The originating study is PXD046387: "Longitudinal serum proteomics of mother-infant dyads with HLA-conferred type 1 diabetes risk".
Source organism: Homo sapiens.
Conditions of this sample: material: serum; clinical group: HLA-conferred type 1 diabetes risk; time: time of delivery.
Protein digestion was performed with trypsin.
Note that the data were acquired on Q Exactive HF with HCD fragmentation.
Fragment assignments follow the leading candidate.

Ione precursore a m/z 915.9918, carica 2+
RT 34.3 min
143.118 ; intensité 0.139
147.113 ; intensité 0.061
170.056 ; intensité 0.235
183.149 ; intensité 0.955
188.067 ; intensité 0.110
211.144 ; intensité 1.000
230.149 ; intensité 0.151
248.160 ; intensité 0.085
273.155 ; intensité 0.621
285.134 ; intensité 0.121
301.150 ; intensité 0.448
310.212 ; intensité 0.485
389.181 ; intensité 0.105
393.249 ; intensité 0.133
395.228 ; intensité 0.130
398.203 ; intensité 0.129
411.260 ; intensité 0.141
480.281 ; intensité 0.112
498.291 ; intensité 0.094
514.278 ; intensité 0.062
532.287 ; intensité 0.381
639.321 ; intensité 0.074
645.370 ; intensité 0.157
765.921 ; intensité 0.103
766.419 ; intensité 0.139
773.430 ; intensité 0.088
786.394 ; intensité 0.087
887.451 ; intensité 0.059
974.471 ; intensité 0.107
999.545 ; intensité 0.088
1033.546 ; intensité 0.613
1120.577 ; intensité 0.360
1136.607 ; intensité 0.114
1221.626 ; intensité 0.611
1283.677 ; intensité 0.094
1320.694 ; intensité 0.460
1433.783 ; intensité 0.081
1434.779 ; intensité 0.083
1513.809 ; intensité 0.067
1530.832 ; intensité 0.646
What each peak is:
mz,ion
147.11,y1 +K
248.16,y2 +T
395.23,y3 +F
532.29,y4 +H
645.37,y5 +I
773.43,y6 +Q
1033.55,y8 +PY
1120.58,y9 +S
1221.63,y10 +T
1320.69,y11 +V
1433.78,y12 +I
1530.83,y13 +P
765.92,y13^2
188.07,b2 +[Carbamyl]-SG
301.15,b3 +I
398.20,b4 +P
230.15,y2-18
514.28,y4-18
1513.81,y13-17
170.06,b2-18
273.16,a3
183.15,int. IP-28
211.14,int. IP
285.13,int. HF
310.21,int. PIV
389.18,int. PYQ
411.26,int. PIVT
498.29,int. PIVTS
639.32,int. PYQIH
786.39,int. PYQIHF
766.42,y13^2 iso1
1434.78,y12 iso1
Possible sequences:
1. [Carbamyl]-SGIPIVTSPYQIHFTK - 90%
Modified residues: carbamylation on the N-terminus
Chemical formula: C85H131N21O24
Bonds covered: 13 of 15
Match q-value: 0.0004
Protein match: Complement C3 (C3, P01024)
Position in protein: 344-359